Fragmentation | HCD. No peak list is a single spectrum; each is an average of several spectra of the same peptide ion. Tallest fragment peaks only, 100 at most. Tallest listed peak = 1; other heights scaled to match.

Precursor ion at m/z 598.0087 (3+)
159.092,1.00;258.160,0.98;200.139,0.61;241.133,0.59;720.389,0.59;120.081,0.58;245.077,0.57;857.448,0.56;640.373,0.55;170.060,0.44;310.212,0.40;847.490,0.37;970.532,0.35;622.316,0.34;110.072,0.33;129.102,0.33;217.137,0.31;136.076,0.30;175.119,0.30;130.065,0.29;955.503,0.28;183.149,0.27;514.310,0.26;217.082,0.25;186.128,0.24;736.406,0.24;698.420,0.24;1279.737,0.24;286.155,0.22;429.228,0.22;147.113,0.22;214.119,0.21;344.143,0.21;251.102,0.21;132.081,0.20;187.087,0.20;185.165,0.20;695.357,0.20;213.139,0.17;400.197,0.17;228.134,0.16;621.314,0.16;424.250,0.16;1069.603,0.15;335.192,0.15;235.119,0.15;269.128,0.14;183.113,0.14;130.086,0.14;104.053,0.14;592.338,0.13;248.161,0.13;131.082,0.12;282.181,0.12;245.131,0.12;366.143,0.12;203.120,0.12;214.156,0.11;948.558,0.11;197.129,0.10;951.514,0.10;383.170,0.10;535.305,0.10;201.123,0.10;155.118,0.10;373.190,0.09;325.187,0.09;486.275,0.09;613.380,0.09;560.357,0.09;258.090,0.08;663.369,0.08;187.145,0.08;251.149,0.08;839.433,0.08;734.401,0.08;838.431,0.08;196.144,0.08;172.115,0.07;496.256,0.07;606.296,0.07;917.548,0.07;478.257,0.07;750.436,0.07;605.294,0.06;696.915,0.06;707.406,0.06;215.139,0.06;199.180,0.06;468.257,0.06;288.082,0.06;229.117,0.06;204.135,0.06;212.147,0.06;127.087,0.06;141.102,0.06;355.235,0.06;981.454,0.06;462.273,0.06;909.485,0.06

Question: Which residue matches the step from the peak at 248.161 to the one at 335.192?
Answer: The match is serine (S): gap 87.031, residue mass 87.032.

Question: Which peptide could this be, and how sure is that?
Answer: WVNLPLVLHGASGLSTK (almost certain, 99%)

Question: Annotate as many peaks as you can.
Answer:
110.072  H immonium
129.102  y1-H2O
130.086  y1-NH3
147.113  y1
159.092  W immonium
248.161  y2
258.160  a2
286.155  b2
310.212  int(PLV)
325.187  int(NLP)
335.192  y3
383.170  b3-NH3
400.197  b3
424.250  int(VNLP)
429.228  y9++
496.256  b4-NH3
535.305  y11++
560.357  int(PLVLH)
640.373  y13++
663.369  y7
696.915  y14++
720.389  y8
839.433  y9-H2O
857.448  y9
970.532  y10
1069.603  y11
1279.737  y13

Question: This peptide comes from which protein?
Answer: D-tagatose-1,6-bisphosphate aldolase subunit GatY (gatY, P0C8J6), residues 200 to 216.

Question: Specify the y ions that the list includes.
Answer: y1, y2, y3, y7, y8, y9, y10, y11, y13 and y14.

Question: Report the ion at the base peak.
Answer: m/z 159.092 is due to W immonium, that is, the immonium ion of tryptophan.

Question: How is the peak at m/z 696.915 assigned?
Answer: The ion y14++ accounts for m/z 696.915: the last 14 residues (LPLVLHGASGLSTK), charge 2+.